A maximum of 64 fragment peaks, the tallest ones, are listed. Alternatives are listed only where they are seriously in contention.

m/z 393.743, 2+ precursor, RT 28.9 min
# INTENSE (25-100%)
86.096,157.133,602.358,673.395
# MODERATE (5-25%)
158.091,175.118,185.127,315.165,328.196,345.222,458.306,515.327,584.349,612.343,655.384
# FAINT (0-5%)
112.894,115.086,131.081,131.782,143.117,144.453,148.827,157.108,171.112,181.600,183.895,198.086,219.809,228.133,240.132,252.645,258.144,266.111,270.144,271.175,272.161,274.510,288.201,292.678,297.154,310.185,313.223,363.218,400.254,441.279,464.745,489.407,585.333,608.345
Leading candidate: LASGLGLR [99%]
Modified residues: none
Calculated monoisotopic mass: 785.4759 Da
Explained intensity: 89%
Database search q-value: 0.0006
Observed mass: 785.471 Da
Order not shown by the fragments: none
Identified fragments: 86.10 [L/I immonium] | 143.12 [int GL-CO] | 157.11 [y1-H2O] | 157.13 [a2] | 158.09 [y1-NH3] | 171.11 [int GL] | 175.12 [y1] | 185.13 [b2] | 228.13 [int GLG] | 240.13 [int SGL-H2O] | 258.14 [int SGL] | 271.18 [y2-NH3] | 272.16 [b3] | 288.20 [y2] | 292.68 [y6-H2O²⁺] | 315.17 [int SGLG] | 328.20 [y3-NH3] | 345.22 [y3] | 441.28 [y4-NH3] | 458.31 [y4] | 515.33 [y5] | 584.35 [y6-H2O] | 585.33 [y6-NH3] | 602.36 [y6] | 655.38 [y7-H2O] | 673.40 [y7]

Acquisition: Proteins were cut into peptides with trypsin. Fragment spectra were generated by HCD and measured on Orbitrap Fusion Lumos.